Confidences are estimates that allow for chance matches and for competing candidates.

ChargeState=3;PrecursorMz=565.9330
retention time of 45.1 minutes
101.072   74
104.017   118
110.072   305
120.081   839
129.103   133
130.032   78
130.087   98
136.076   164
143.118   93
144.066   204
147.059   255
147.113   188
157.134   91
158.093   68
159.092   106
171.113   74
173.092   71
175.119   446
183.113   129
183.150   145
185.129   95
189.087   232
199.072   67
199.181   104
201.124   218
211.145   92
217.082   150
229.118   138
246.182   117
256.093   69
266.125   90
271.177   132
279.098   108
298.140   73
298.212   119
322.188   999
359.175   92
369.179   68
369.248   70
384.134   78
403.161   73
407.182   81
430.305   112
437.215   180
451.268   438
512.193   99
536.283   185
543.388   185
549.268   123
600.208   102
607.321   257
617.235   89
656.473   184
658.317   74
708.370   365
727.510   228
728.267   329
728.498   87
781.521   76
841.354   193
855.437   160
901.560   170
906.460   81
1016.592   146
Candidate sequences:
1. DTDMHQIFTAVDFR (confidence 99%)
Mods: none
Chemical formula: C74H110N20O24S
Monoisotopic mass: 1694.7723 Da
Error: +2.9 ppm
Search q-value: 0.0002
Measured neutral mass: 1694.777 Da
Residues whose order the peaks leave open: D1-T2, D3-H5
Peak labels: y2 (322.188), imm(F) (120.081), y1 (175.119), y6 (708.370), b6 (728.267), imm(H) (110.072), y5 (607.321), a2 (189.087), b7 (841.354), y4 (536.283), y3 (437.215), y7 (855.437), b2 (217.082), b5 (600.208), DMHQ internal (512.193), AV-CO internal (143.118), HQ internal (266.125), DMH internal (384.134), imm(Q) (101.072), AV internal (171.113), TA internal (173.092), y1-NH3 (158.093), b2-H2O (199.072)
Probable second peptide in the scan: LDC[Propionamide]AILALVK, 2+, precursor 565.34. Ions: y1 (147.113), b2 (229.118), y2 (246.182), y4 (430.305), y5 (543.388), y6 (656.473), y7 (727.510), y8 (901.560)

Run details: The enzyme used for digestion was trypsin. MS instrument: Q Exactive.